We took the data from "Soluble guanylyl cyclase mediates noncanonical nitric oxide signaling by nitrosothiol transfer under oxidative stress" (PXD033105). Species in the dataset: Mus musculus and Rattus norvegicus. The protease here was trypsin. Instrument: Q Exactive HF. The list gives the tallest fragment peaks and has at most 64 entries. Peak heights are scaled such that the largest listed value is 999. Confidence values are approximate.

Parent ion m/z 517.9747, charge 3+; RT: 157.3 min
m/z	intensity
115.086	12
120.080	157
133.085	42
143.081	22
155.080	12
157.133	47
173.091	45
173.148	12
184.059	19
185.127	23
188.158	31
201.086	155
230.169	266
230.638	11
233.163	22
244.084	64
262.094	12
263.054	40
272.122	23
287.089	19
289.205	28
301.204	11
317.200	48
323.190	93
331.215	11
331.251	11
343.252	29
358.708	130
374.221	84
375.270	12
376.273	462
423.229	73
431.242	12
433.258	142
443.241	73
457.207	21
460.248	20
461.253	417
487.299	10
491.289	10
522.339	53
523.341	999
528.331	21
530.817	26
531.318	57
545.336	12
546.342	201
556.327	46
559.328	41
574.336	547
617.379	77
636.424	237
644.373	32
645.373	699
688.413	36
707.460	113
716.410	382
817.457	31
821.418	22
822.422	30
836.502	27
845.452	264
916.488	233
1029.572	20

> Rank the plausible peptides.
[+229.1629]-SGSLAAEAIFK[+229.1629]
Conf.: 99%
Not ruled out: none

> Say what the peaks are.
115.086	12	internal AA-CO
120.080	157	immonium F
133.085	42	none
143.081	22	internal AA
155.080	12	none
157.133	47	internal LA-CO
173.091	45	internal AE-CO
173.148	12	none
184.059	19	none
185.127	23	internal LA
188.158	31	none
201.086	155	internal AE
230.169	266	tag ion
230.638	11	none
233.163	22	none
244.084	64	none
262.094	12	none
263.054	40	none
272.122	23	internal AAE
287.089	19	none
289.205	28	a1
301.204	11	none
317.200	48	b1
323.190	93	none
331.215	11	none
331.251	11	none
343.252	29	none
358.708	130	none
374.221	84	b2
375.270	12	none
376.273	462	y1
423.229	73	none
431.242	12	none
433.258	142	a3
443.241	73	b3-H2O
457.207	21	none
460.248	20	none
461.253	417	b3
487.299	10	none
491.289	10	none
522.339	53	none
523.341	999	y2
528.331	21	none
530.817	26	none
531.318	57	none
545.336	12	none
546.342	201	a4
556.327	46	b4-H2O
559.328	41	none
574.336	547	b4
617.379	77	a5
636.424	237	y3
644.373	32	none
645.373	699	b5
688.413	36	a6
707.460	113	y4
716.410	382	b6
817.457	31	a7
821.418	22	none
822.422	30	none
836.502	27	y5
845.452	264	b7
916.488	233	b8
1029.572	20	b9

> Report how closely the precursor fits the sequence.
The m/z calculates to 517.9764, so the error is -3.3 ppm.

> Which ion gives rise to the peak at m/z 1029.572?
The annotation at m/z 1029.572 is b9, which stands for the first 9 residues (SGSLAAEAI), charge 1+.